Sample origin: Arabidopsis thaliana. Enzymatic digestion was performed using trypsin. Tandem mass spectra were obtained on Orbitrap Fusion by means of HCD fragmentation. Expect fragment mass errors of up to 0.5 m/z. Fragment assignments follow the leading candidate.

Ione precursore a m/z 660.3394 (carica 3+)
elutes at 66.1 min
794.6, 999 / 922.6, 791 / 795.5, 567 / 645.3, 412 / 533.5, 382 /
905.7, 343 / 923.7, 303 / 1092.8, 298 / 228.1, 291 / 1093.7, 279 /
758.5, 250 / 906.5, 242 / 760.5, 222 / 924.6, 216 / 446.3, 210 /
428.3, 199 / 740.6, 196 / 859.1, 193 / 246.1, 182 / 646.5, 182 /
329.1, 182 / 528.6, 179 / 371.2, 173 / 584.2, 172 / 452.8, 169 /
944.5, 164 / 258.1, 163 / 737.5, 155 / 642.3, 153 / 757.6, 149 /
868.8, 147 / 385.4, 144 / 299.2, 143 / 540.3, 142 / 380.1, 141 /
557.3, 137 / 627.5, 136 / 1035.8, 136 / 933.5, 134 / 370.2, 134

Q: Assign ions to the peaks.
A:
* 446.3 = y4
* 533.5 = y5 +S
* 737.5 = y7 +GF
* 794.6 = y8 +G
* 922.6 = y9 +Q
* 1035.8 = y10 +I
* 1092.8 = y11 +G
* 645.3 = b8
* 758.5 = b9 +L
* 944.5 = b11 +EG
* 905.7 = y9-NH3
* 299.2 = b4-H2O
* 370.2 = b5-H2O
* 740.6 = b9-H2O
* 228.1 = b3-H2O or y2-H2O
* 246.1 = b3 or y2
* 646.5 = b8 iso1
* 795.5 = y8 iso1
* 906.5 = y9-NH3 iso1
* 923.7 = y9 iso1

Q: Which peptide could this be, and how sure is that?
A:
1) SSAAADAALEGIQGGFSSLVK (99%)

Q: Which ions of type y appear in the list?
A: y4, y5, y7, y8, y9, y10 and y11.

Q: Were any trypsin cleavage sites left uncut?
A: No missed sites.

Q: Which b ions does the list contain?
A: b8, b9 and b11.